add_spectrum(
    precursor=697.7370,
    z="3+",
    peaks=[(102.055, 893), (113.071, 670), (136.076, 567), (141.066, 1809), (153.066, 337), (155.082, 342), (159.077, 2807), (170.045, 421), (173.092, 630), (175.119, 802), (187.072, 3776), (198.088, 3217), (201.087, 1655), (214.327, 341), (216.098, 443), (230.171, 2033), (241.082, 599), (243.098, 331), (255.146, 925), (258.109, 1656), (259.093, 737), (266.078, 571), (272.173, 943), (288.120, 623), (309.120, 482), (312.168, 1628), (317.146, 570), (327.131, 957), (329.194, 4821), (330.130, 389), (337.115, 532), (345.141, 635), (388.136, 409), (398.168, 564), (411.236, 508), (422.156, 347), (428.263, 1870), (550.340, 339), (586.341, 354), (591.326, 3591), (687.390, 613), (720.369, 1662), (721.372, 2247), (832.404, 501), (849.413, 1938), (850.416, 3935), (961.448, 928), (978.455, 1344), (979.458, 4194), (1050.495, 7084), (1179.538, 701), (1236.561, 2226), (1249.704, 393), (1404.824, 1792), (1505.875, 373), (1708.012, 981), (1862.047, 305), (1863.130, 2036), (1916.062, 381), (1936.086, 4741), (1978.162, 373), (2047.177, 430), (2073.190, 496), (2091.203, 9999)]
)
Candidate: (+42.01)-ADK(+229.16)TPGGSQK(+229.16)ASSK(+229.16) [90%]
Molecular formula: C81[13C]12H158N21[15N]3O29; Precursor error: -2.3 ppm; Share of listed intensity explained: 21%; Protein match: U2 snRNP-associated SURP motif-containing protein (U2SURP, O15042); Organism: Homo sapiens; Stretches of unproven order: P5-A11, S12-K14
Peak labels:
2091.20: precursor+
1863.13: y12+
230.17: cleaved tag
1404.82: y10+
201.09: a2+
687.39: b4+
1505.88: y11+
1978.16: y13+
586.34: b3+
550.34: y3+

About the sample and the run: The sample comes from Homo sapiens. Peptides were produced with trypsin as the protease. The instrument in this experiment was Q Exactive HF-X. Peaks come from MaxQuant's processed lists, in which most multiply charged fragments are given as 1+.